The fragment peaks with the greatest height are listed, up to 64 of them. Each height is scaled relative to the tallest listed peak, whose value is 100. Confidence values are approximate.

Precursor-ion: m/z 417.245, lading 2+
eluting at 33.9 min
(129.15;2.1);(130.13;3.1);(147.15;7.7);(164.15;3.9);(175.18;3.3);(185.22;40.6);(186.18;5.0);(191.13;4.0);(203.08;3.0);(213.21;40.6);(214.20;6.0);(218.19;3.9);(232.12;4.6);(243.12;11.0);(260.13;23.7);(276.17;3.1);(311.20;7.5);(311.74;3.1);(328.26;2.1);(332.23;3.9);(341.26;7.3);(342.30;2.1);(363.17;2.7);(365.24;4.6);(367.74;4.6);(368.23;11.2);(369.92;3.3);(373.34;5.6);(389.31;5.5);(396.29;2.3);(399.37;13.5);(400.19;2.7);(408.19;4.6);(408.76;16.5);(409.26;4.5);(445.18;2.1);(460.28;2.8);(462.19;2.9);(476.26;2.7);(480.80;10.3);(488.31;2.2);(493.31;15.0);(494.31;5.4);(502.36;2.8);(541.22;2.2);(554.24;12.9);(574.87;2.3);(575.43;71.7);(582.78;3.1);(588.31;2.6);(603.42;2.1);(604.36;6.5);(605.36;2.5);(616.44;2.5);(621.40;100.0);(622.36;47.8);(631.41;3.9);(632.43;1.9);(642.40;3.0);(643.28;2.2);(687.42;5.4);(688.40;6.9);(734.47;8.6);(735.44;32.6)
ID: VLQQFAK [secure]
Chemical formula: C39H64N10O10
Calculated monoisotopic mass: 832.4807 Da
Cleavages seen: 6 of 6
From protein: Translocon-associated protein subunit alpha (AB1Y20_013325, A0AB34ILE1)
Neutral mass: 832.475 Da
Order not fixed by the main ion series: none
Fragment ions:
621.40,y5
622.36,y5 isotope
185.22,a2
213.21,b2
493.31,y4
734.47,y6
147.15,y1
341.26,b3
604.36,y5-NH3
494.31,y4 isotope
687.42,b6
365.24,y3
218.19,y2
130.13,y1-NH3
476.26,y4-NH3
616.44,b5
605.36,y5-NH3 isotope
129.15,y1-H2O

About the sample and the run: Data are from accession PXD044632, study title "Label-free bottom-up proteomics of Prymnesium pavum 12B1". The sample was taken from Prymnesium parvum. Sample details: strain: 12B1; material: lyophilized cell pellet; extract: tryptic peptides (urea/SDS lysate). The peptides result from digestion with trypsin. Recorded with CID fragmentation (instrument: Orbitrap Fusion). Fragments were measured at unit resolution, so match them within 0.5 m/z.